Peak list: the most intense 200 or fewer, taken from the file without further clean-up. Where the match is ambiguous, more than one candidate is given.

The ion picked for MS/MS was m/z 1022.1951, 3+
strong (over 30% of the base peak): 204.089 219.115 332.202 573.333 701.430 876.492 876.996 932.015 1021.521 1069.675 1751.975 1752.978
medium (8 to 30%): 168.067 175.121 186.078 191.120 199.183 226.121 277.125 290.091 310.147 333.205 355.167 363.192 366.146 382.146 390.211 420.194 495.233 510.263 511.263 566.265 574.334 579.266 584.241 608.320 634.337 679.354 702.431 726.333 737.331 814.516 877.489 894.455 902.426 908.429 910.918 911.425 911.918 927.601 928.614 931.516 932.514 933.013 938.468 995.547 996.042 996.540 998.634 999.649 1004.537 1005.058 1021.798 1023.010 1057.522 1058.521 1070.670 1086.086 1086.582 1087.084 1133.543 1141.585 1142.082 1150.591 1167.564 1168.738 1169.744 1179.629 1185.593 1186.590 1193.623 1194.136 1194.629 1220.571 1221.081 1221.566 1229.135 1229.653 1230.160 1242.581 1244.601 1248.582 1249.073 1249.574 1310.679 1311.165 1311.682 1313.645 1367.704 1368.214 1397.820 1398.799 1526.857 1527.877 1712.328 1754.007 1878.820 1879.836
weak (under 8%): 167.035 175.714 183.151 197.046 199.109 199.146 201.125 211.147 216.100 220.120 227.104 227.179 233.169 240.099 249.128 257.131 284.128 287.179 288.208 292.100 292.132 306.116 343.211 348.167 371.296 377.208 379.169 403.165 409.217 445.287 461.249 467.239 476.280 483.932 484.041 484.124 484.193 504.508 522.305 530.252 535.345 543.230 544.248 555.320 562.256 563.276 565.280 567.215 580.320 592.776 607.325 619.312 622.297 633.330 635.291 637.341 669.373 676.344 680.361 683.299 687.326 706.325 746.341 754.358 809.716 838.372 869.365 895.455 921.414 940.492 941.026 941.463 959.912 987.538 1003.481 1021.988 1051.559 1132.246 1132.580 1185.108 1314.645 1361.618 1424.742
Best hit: AFLLM(diox)ASQYQQPQENDVAALLKPISEK - highly likely, 90%
Modifications: dioxidation on M5
Calculated monoisotopic mass: 3063.5587 Da
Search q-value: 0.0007
Observed mass: 3063.563 Da
Matched peaks:
183.151  int. PI-CO
191.120  a(2)
199.183  int. LL-CO
201.125  int. IS
211.147  int. PI
216.100  int. SQ
219.115  b(2)
220.120  b(2) M+1
226.121  int. QP
227.179  int. LL
249.128  int. LM(diox)-CO
277.125  int. LM(diox)
292.132  int. QY
332.202  b(3)
333.205  b(3) M+1
348.167  int. LM(diox)A
355.167  int. PQE
363.192  y(3)
379.169  int. SQY
390.211  int. LLM(diox)
420.194  int. QYQ
445.287  b(4)
461.249  int. LLM(diox)A
476.280  y(4)
535.345  y(10)^2
555.320  y(5)-H2O
573.333  y(5)
574.334  y(5) M+1
580.320  a(5)
584.241  int. PQEND
608.320  b(5)
679.354  b(6)
680.361  b(6) M+1
701.430  y(6)
702.431  y(6) M+1
814.516  y(7)
876.492  y(16)^2
876.996  y(16)^2 M+1
894.455  b(8)
895.455  b(8) M+1
927.601  y(8)
931.516  y(17)-H2O^2
932.015  y(17)-NH3^2
932.514  y(17)-NH3^2 M+1
933.013  y(17)-NH3^2 M+2
995.547  y(18)-H2O^2
996.042  y(18)-NH3^2
996.540  y(18)-NH3^2 M+1
998.634  y(9)
1057.522  b(9)
1058.521  b(9) M+1
1069.675  y(10)
1070.670  y(10) M+1
1086.086  y(19)^2
1086.582  y(19)^2 M+1
1087.084  y(19)^2 M+2
1167.564  b(10)-H2O
1168.738  y(11)
1169.744  y(11) M+1
1185.108  y(21)-NH3^2
1185.593  b(10)
1186.590  b(10) M+1
1193.623  y(21)^2
1229.135  y(22)^2
1310.679  y(23)^2
1313.645  b(11)
1314.645  b(11) M+1
1397.820  y(13)
1526.857  y(14)
1751.975  y(16)
1752.978  y(16) M+1

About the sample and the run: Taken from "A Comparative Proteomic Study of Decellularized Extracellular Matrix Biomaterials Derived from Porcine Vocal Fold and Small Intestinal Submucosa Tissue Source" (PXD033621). This sample is of Sus scrofa origin. Conditions of this sample: material: small intestinal submucosa; treatment: decellularized (commercial). Proteolysis: trypsin. MS used: Orbitrap Fusion.